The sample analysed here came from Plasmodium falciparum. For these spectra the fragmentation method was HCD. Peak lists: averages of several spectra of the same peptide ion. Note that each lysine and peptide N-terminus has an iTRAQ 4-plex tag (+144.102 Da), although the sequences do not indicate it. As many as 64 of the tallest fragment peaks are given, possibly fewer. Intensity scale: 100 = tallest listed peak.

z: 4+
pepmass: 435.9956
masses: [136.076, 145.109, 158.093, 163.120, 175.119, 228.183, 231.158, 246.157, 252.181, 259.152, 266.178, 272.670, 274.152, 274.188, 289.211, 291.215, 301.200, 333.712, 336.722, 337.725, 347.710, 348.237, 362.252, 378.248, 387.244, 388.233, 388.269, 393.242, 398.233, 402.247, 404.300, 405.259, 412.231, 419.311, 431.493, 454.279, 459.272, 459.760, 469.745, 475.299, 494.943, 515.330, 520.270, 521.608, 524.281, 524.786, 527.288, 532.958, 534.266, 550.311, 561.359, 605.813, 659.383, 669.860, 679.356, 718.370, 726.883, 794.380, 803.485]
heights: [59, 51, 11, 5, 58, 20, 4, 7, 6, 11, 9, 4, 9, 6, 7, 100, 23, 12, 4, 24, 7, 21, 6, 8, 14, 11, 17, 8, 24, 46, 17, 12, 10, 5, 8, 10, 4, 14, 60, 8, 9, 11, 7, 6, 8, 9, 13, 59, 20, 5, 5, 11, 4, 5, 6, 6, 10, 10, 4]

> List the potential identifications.
NKYEDEINKR (very strong)

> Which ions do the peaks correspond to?
175.119	y1
561.359	y3
337.725	y4²⁺
803.485	y5
402.247	y5²⁺
459.760	y6²⁺
524.281	y7²⁺
605.813	y8²⁺
494.943	y9³⁺
259.152	b1
266.178	b2²⁺
347.710	b3²⁺
412.231	b4²⁺
469.745	b5²⁺
534.266	b6²⁺
158.093	y1-NH3
272.670	y3-NH3²⁺
393.242	y5-H2O²⁺
231.158	a1
431.493	p-H2O⁴⁺
387.244	internal-NK
136.076	Imm-Y
145.109	tag ion
524.786	y7²⁺ isotope